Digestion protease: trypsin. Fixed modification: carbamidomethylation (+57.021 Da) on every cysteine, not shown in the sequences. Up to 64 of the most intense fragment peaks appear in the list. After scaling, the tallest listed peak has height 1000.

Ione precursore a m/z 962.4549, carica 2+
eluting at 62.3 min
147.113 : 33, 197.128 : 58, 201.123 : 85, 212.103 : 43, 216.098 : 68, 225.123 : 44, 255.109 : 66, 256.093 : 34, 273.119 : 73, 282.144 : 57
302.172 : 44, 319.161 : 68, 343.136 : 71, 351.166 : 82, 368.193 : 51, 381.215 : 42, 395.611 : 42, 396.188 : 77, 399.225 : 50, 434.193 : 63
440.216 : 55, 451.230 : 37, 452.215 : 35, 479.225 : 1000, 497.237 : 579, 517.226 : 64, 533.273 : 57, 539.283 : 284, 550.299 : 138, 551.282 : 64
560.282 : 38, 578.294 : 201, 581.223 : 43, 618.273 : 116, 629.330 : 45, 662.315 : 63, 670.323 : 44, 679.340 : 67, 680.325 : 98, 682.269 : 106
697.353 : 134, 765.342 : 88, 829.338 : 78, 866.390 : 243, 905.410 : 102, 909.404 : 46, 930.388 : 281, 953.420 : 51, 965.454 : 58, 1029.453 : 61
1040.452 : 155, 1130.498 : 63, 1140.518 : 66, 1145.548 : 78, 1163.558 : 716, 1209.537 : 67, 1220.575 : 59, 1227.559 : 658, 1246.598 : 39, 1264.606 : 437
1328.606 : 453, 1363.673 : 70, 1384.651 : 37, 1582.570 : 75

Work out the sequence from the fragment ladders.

Precursor m/z 962.4549, charge 2+, neutral mass 1922.895 Da.

From a start of water plus a proton (19.018), the y ions read from the C-terminal end:
y1 147.113: +128.095 = K
y3 319.161: +172.048 = perhaps D + G (order unknown)
y4 434.193: +115.032 = D
y5 581.223: +147.030 = M(+15.99)
y6 682.269: +101.046 = T
y7 829.338: +147.069 = F
y8 930.388: +101.050 = T
y9 1029.453: +99.065 = V
y10 1130.498: +101.045 = T
y11 1227.559: +97.061 = P
y12 1328.606: +101.047 = T
From the end of the y ladder to the whole peptide (MH+): 595.30 = a stretch that the mass alone does not identify

The b series goes from the N-terminus, and its starting value is a proton (1.007):
b? 225.123: +224.116 = a stretch that the mass alone does not identify
b? 282.144: +57.021 = G
b? 396.188: +114.044 = N
b? 497.237: +101.049 = T
b? 697.353: +200.116 = perhaps L/I + S, or T + V (order unknown)

b 497.237 plus y 1328.606 differs from the neutral mass plus two protons by 99.07 = V

Reading, N- to C-terminus: <224.116>GNTVTPTVTFTM(+15.99)D<172.048>K (unresolved stretches are given as masses).

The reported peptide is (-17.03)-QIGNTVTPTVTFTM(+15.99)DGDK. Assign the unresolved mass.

- (-17.03)-QI: calculated 224.116, observed 224.116
- GD: calculated 172.048, observed 172.048
The peptide's calculated mass is 1922.893 Da.

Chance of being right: 99%
Marked peaks:
- 147.113: y1
- 319.161: y3
- 434.193: y4
- 581.223: y5
- 682.269: y6
- 829.338: y7
- 930.388: y8
- 1029.453: y9
- 1130.498: y10
- 1227.559: y11
- 1328.606: y12
- 225.123: b2
- 282.144: b3
- 396.188: b4
- 497.237: b5
- 697.353: b7
- 517.226: y5-CH4SO
- 618.273: y6-CH4SO
- 765.342: y7-CH4SO
- 866.390: y8-CH4SO
- 965.454: y9-CH4SO
- 1163.558: y11-CH4SO
- 1209.537: y11-H2O
- 1264.606: y12-CH4SO
- 1363.673: y13-CH4SO
- 479.225: b5-H2O
- 578.294: b6-H2O
- 679.340: b7-H2O
- 680.325: b7-NH3
- 197.128: a2
- 368.193: a4
- 201.123: int(TV)
- 216.098: int(NT)
- 255.109: int(GNT-H2O)
- 273.119: int(GNT)
- 302.172: int(TVT)
- 399.225: int(TVTP)